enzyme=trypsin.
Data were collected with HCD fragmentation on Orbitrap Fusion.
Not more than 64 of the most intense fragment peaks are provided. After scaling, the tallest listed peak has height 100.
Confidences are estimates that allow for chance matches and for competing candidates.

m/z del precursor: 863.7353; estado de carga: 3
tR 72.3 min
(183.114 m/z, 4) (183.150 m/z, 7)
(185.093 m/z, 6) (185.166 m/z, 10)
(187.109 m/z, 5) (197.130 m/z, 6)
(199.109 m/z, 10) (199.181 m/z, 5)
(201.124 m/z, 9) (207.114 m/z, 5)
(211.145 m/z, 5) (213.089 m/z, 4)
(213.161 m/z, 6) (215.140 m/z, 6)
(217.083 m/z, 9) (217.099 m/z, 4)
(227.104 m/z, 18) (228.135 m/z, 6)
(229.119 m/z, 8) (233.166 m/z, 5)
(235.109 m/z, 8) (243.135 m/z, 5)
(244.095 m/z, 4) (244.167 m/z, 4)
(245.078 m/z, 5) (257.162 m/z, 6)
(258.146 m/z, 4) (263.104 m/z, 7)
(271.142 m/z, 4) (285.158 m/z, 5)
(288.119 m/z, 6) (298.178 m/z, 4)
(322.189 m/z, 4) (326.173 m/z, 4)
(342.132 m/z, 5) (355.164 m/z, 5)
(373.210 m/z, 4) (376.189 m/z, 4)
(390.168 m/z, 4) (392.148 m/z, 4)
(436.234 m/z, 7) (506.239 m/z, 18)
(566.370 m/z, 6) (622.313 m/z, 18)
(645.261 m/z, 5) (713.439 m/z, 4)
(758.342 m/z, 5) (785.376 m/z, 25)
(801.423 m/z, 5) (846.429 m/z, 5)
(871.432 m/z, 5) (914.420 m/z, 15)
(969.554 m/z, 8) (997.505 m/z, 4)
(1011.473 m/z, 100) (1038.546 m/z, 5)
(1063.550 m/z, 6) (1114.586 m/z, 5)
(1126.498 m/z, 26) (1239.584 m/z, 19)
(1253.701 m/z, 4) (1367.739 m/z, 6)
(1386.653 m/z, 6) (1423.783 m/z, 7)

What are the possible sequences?
FDENGVLLNNSFLDPEYWNFR
Estimated probability: 99%

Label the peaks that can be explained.
185.093 int(DP-CO)
185.166 int(VL-CO)
199.109 int(PE-CO)
201.124 int(LD-CO)
213.089 int(DP)
213.161 int(VL)
217.083 int(DE-CO)
227.104 int(PE)
228.135 int(LN)
229.119 int(LD)
235.109 a2
244.095 int(EN)
245.078 int(DE)
263.104 b2
271.142 int(NGV)
322.189 y2
326.173 int(LDP)
342.132 int(DPE)
376.189 int(FLD)
390.168 int(PEY)
392.148 b3
436.234 y3
506.239 y7++
622.313 y4
758.342 b7-NH3
785.376 y5
914.420 y6
1011.473 y7
1126.498 y8
1239.584 y9
1386.653 y10

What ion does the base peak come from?
The identity of the m/z 1011.473 peak is y7: the last 7 residues (PEYWNFR), charge 1+.

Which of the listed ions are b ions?
b2 and b3.

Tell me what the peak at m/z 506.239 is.
The ion y7++ accounts for m/z 506.239: the last 7 residues (PEYWNFR), charge 2+.

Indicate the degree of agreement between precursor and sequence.
The m/z calculates to 863.7397, so the error is -5.1 ppm.